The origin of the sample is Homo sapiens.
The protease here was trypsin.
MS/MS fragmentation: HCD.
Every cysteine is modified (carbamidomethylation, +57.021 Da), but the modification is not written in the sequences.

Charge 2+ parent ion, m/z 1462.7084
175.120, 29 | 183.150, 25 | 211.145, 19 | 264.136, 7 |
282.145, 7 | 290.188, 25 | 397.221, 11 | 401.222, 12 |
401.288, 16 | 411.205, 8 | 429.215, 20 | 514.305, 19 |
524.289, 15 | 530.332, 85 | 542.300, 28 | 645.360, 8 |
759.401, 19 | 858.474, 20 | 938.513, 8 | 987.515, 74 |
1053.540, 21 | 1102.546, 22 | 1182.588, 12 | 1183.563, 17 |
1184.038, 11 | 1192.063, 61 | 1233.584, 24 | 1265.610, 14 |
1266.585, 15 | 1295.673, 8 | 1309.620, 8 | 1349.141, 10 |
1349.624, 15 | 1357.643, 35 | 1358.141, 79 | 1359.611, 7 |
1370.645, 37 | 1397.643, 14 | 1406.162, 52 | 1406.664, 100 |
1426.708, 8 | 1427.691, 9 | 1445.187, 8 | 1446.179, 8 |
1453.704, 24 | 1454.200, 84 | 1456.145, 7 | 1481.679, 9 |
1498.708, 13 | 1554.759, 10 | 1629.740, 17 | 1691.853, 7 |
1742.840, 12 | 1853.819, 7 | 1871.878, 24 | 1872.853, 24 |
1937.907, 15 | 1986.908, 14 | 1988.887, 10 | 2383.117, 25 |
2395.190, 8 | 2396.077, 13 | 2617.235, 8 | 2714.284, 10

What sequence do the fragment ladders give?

For precursor m/z 1462.7084 and charge 2+: neutral mass 2923.402 Da.

y-ion series, C-terminus onward, starting at 19.018 (water plus a proton):
y1 175.120: +156.102 = R
y3 401.288: +226.168 = maybe L/I + L/I
y4 530.332: +129.044 = E
y5 645.360: +115.028 = D
y6 759.401: +114.041 = N
y7 858.474: +99.073 = V
y8 987.515: +129.041 = E
y9 1102.546: +115.031 = D
y10 1233.584: +131.038 = M
y11 1370.645: +137.061 = H
y12 1498.708: +128.063 = Q
y13 1629.740: +131.032 = M
y14 1742.840: +113.100 = L/I
y15 1871.878: +129.038 = E
y16 1986.908: +115.030 = D
y? 2383.117: +396.209 = residues not identified by this step
y? 2617.235: +234.118 = tentatively A + Y, or F + S, or H + P, order unknown
y? 2714.284: +97.049 = P
The last y ion falls 210.13 short of MH+, which corresponds to tentatively L/I + P, order unknown

b-ion series, N-terminus onward, starting at 1.007 (a proton):
b2 211.145: +210.138 = tentatively L/I + P, order unknown
b? 542.300: +331.155 = residues not identified by this step
b? 938.513: +396.213 = residues not identified by this step
b? 1053.540: +115.027 = D
b? 1182.588: +129.048 = E
b? 1295.673: +113.085 = L/I
b? 1426.708: +131.035 = M
b? 1554.759: +128.051 = Q

Reading, N- to C-terminus: {210.138}P{234.118}{396.213}DELMQHMDEVNDE{226.168}R (unresolved stretches are given as masses). Read L as L or I.

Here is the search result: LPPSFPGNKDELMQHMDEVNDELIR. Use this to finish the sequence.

LP accounts for the 210.138 gap (calc. 210.137).
SF accounts for the 234.118 gap (calc. 234.100).
PGNK accounts for the 396.213 gap (calc. 396.212).
LI accounts for the 226.168 gap (calc. 226.168).
Total: 2923.384 Da calculated, 2923.402 Da from the precursor.

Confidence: 0.99
Marked peaks:
- 175.12: y1
- 401.29: y3
- 530.33: y4
- 645.36: y5
- 759.40: y6
- 858.47: y7
- 987.52: y8
- 1102.55: y9
- 1233.58: y10
- 1370.65: y11
- 1498.71: y12
- 1629.74: y13
- 1742.84: y14
- 1871.88: y15
- 1986.91: y16
- 2383.12: y20
- 1192.06: y20²⁺
- 1265.61: y21²⁺
- 2617.24: y22
- 2714.28: y23
- 1357.64: y23²⁺
- 1406.16: y24²⁺
- 211.15: b2
- 542.30: b5
- 938.51: b9
- 1053.54: b10
- 1182.59: b11
- 1295.67: b12
- 1426.71: b13
- 1554.76: b14
- 1691.85: b15
- 1937.91: b17
- 1481.68: y12-NH3
- 1183.56: y20-NH3²⁺
- 1349.14: y23-NH3²⁺
- 1397.64: y24-NH3²⁺
- 290.19: b3-H2O
- 524.29: b5-H2O
- 183.15: a2
- 514.31: a5
- 1453.70: parent-H2O²⁺
- 1454.20: parent-NH3²⁺
- 264.14: PPS-H2O internal
- 282.15: PPS internal
- 397.22: PGNK internal
- 429.22: PPSF internal
- 1358.14: y23²⁺ isotope
- 1406.66: y24²⁺ isotope